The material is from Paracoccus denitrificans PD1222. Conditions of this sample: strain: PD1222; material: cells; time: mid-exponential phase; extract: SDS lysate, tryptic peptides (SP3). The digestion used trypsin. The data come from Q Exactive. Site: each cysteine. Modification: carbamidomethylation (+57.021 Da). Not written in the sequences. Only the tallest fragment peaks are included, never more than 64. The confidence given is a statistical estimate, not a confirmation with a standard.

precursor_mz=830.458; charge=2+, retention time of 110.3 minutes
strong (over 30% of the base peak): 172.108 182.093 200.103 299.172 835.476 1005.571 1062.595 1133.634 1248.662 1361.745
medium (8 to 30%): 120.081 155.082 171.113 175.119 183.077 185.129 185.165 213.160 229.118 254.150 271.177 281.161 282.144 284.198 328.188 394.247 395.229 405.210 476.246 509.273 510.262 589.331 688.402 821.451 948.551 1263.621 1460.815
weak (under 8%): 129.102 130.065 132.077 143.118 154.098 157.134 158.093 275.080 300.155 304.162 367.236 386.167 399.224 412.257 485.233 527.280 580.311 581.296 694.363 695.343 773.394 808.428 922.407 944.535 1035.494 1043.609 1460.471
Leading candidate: QAVLDAGGLFVLATER
Probability: 0.99
Other contenders: none
Mods: none; Elemental formula: C74H122N20O23; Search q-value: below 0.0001; Taxon: Paracoccus denitrificans
Fragment matches:
120.08: imm(F)
143.12: internal AV-CO
157.13: internal LA-CO
158.09: y1-NH3+
171.11: internal AV
172.11: a2+
175.12: y1+
182.09: b2-H2O+
183.08: b2-NH3+
185.13: internal LA
185.17: internal VL-CO
200.10: b2+
213.16: internal VL
229.12: internal LD
271.18: a3+
281.16: b3-H2O+
282.14: b3-NH3+
284.20: internal AVL
299.17: b3+
300.16: internal LDA
304.16: y2+
328.19: internal VLD
394.25: b4-H2O+
395.23: b4-NH3+
399.22: internal AVLD
405.21: y3+
412.26: b4+
476.25: y4+
509.27: b5-H2O+
510.26: b5-NH3+
527.28: b5+
580.31: b6-H2O+
581.30: b6-NH3+
589.33: y5+
688.40: y6+
695.34: b8-NH3+
808.43: b9-NH3+
821.45: parent-H2O++
835.48: y7+
948.55: y8+
1005.57: y9+
1062.60: y10+
1133.63: y11+
1248.66: y12+
1361.75: y13+
1460.82: y14+